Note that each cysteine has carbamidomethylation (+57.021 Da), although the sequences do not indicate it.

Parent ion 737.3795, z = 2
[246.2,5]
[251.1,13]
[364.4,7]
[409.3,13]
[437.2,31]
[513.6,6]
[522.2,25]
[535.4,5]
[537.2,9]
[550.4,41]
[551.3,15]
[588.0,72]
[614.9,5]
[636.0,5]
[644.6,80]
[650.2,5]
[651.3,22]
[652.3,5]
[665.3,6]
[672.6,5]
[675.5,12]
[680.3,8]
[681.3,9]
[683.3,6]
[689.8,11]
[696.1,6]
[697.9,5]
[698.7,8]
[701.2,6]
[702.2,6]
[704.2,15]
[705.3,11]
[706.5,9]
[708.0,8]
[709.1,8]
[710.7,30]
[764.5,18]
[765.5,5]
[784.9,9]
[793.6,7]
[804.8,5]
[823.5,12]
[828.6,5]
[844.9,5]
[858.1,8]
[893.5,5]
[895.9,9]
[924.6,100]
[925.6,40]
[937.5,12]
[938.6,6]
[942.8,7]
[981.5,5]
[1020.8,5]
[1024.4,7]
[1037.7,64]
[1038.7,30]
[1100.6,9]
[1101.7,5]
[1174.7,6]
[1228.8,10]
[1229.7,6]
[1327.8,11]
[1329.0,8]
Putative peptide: GELHICLNYQVK
ID confidence: almost certain, 99%
Molecular formula: C65H104N18O19S | Calculated monoisotopic mass: 1472.7446 Da | Precursor error: -0.1 ppm | Bond coverage: 11 of 11 | Organism: Gallus gallus
Matched peaks: 924.6 (y7); 644.6 (y10++); 588.0 (y9++); 1037.7 (y8); 550.4 (b5); 925.6 (y7 isotope); 437.2 (b4); 1038.7 (y8 isotope); 651.3 (y5); 764.5 (y6); 551.3 (b5 isotope); 409.3 (a4); 937.5 (b8); 823.5 (b7); 1327.8 (b11); 1228.8 (b10); 1100.6 (b9); 537.2 (y4); 709.1 (y11++); 938.6 (b8 isotope); 1229.7 (b10 isotope); 1174.7 (y9); 652.3 (y5 isotope); 1101.7 (b9 isotope); 765.5 (y6 isotope); 614.9 (b10++); 246.2 (y2)

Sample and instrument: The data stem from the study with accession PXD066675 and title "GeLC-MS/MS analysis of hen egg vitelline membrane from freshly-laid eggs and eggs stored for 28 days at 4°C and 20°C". The sample under study is from Gallus gallus. Recorded for this sample: strain: Lohmann Tradition laying hens; material: egg vitelline membrane; time: 28 days storage; treatment: storage at 4 °C. Protease: trypsin. Acquisition instrument: LTQ Orbitrap Velos. Fragment masses are of low resolution, good to about 0.5 m/z.